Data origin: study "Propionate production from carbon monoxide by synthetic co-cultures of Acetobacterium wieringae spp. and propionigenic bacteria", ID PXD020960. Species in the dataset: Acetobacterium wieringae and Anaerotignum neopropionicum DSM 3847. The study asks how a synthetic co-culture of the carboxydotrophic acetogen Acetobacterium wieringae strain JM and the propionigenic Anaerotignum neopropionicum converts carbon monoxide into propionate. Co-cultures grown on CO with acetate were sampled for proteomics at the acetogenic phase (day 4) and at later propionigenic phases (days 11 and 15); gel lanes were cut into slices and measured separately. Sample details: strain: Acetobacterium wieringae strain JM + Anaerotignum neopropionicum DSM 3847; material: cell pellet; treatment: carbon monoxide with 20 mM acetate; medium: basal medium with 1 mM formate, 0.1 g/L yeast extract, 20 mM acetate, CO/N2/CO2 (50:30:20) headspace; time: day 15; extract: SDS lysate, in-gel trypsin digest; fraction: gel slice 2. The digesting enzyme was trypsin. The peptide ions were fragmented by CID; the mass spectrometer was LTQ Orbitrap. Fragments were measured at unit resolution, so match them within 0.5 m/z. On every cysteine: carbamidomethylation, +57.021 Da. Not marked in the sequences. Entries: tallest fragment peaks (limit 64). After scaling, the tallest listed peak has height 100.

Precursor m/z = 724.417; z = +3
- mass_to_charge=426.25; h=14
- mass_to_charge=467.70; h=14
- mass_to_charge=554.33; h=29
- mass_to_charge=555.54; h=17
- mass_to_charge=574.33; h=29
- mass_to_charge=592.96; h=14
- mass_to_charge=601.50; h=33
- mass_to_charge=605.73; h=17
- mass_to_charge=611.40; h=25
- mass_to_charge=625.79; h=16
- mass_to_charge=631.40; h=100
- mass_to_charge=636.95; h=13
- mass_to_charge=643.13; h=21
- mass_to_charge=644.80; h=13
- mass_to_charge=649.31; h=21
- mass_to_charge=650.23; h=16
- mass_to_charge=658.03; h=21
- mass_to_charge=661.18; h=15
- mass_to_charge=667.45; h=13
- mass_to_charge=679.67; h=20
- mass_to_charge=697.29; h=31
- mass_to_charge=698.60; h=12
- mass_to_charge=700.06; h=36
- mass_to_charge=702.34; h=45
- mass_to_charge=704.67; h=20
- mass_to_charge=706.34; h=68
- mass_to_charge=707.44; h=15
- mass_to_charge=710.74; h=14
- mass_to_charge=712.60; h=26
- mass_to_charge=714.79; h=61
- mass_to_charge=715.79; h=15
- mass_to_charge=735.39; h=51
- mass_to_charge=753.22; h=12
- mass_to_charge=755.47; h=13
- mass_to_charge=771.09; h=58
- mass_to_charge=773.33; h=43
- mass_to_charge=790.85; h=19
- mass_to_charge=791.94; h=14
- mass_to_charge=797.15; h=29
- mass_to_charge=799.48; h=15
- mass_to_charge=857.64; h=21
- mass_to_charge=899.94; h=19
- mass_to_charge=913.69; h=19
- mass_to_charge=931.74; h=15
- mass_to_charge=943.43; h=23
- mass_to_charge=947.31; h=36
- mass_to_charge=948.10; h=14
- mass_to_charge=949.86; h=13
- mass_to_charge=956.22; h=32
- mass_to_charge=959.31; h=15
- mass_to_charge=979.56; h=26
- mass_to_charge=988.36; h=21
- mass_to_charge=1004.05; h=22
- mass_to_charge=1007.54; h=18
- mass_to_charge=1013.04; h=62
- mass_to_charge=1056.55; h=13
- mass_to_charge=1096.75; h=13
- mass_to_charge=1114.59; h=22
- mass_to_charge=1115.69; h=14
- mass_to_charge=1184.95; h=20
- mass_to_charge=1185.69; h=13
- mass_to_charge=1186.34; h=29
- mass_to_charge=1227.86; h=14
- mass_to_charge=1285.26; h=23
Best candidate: NVIIQVFQNTAGLAAGNSIIK [confident, 99%]
PTMs: none
Explained intensity: 39%
Cleavages seen: 11 of 20
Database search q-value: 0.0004
Protein match: V-type ATP synthase beta chain (ntpB, A0A1F2PL40)
Location: 52-72
Neutral mass: 2170.229 Da
Fragment annotation:
  574.33 y5
  631.40 y6
  702.34 y7
  773.33 y8
  943.43 y10
  979.56 y19++
  667.45 b6
  1056.55 b9
  700.06 b13++
  735.39 b14++
  771.09 b15++
  799.48 b16++
  899.94 b18++
  956.22 b19++
  1013.04 b20++
  649.31 b6-H2O
  1004.05 b20-H2O++